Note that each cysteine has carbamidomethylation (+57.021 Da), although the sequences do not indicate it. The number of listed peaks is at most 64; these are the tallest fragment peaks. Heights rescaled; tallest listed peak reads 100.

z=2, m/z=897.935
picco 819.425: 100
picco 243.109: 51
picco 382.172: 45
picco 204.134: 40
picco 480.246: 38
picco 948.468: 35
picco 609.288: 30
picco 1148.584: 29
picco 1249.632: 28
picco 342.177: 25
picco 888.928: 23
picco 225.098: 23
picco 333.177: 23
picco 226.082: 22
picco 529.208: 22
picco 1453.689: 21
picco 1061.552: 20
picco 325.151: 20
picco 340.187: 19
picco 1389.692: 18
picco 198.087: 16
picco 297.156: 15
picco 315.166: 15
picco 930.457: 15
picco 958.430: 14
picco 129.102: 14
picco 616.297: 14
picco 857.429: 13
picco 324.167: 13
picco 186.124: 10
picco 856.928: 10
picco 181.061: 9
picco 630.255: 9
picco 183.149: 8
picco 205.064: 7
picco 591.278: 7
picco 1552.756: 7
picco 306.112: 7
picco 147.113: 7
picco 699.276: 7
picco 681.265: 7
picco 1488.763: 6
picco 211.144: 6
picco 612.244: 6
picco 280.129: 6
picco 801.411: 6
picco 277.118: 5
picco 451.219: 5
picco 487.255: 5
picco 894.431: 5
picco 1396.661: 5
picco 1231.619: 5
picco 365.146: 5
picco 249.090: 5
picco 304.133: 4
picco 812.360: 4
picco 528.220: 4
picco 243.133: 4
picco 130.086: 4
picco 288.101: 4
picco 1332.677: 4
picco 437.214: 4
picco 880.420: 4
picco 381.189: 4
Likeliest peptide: QNVGM(ox)TSIEPIEFEGK (prob. 0.99)
Modifications: oxidation on M5; Formula: C77H123N19O28S; Theoretical neutral mass: 1793.8506 Da; Matched intensity: 88%; Specificity: one end was not made by the enzyme
What each peak is: 129.10 (y1-H2O); 130.09 (y1-NH3); 147.11 (y1); 183.15 (int(PI-CO)); 186.12 (y2-H2O); 204.13 (y2); 205.06 (int(GM(ox))); 211.14 (int(PI)); 225.10 (b2-H2O); 226.08 (b2-NH3); 243.11 (b2); 243.13 (int(IE)); 249.09 (int(M(ox)T)); 277.12 (int(EF)); 288.10 (int(GM(ox)T-H2O)); 304.13 (int(VGM(ox))); 306.11 (int(GM(ox)T)); 315.17 (y3-H2O); 324.17 (b3-H2O); 325.15 (b3-NH3); 333.18 (y3); 340.19 (int(IEP)); 342.18 (b3); 381.19 (b4-H2O); 382.17 (b4-NH3); 480.25 (y4); 487.26 (int(PIEF)); 528.22 (b5-H2O); 529.21 (b5-NH3); 591.28 (y5-H2O); 609.29 (y5); 616.30 (int(PIEFE)); 630.26 (b6-NH3); 801.41 (y7-H2O); 819.43 (y7); 888.93 (prec-H2O 2+); 930.46 (y8-H2O); 948.47 (y8); 958.43 (b9-H2O); 1061.55 (y9); 1148.58 (y10); 1231.62 (y11-H2O); 1249.63 (y11); 1332.68 (y12-CH4SO); 1389.69 (y13-CH4SO); 1396.66 (y12); 1453.69 (y13); 1488.76 (y14-CH4SO); 1552.76 (y14)

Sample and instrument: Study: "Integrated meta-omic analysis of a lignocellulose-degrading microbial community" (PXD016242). The peptides result from digestion with trypsin. The instrument in this experiment was Q Exactive; ions were fragmented by HCD.